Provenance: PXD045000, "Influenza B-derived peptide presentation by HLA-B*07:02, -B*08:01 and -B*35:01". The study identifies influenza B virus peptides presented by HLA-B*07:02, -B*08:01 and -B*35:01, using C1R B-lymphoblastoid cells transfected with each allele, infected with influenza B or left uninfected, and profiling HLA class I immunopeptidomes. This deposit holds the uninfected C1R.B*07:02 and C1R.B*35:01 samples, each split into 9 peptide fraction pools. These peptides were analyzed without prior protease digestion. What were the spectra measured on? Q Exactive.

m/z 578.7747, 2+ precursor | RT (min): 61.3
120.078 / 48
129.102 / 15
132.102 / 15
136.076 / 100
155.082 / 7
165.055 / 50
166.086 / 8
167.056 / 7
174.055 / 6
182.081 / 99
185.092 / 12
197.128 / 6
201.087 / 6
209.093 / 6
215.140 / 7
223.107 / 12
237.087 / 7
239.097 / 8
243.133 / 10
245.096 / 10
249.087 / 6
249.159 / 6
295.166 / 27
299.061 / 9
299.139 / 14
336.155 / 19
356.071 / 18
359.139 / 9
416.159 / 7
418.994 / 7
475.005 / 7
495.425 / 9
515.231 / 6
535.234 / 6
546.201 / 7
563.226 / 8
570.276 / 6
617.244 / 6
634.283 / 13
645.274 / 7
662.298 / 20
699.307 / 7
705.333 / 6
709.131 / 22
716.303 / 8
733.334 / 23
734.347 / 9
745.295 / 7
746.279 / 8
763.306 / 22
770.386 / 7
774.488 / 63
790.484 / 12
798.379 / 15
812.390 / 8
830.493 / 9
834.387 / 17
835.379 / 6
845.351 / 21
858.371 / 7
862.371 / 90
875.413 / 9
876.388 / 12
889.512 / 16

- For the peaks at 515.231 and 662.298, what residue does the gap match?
  The residue matching the gap of 147.067 is phenylalanine (F), residue mass 147.068.

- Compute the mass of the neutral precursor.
  1155.535 Da, i.e. (m/z − 1.00728) × 2.

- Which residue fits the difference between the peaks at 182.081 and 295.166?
  The match is leucine or isoleucine (L/I): gap 113.085, residue mass 113.084.

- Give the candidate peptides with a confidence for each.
  - VPM[Oxidation]NGFAELY [0.99]

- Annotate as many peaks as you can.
  m/z 136.076: Y immonium
m/z 182.081: y1
m/z 197.128: b2
m/z 295.166: y2
m/z 359.139: PM[Oxidation]N internal
m/z 416.159: PM[Oxidation]NG internal
m/z 515.231: b5
m/z 563.226: PM[Oxidation]NGF internal
m/z 645.274: b6-NH3
m/z 662.298: b6
m/z 716.303: b7-NH3
m/z 733.334: b7
m/z 798.379: b8-CH4SO
m/z 834.387: a8
m/z 845.351: b8-NH3
m/z 862.371: b8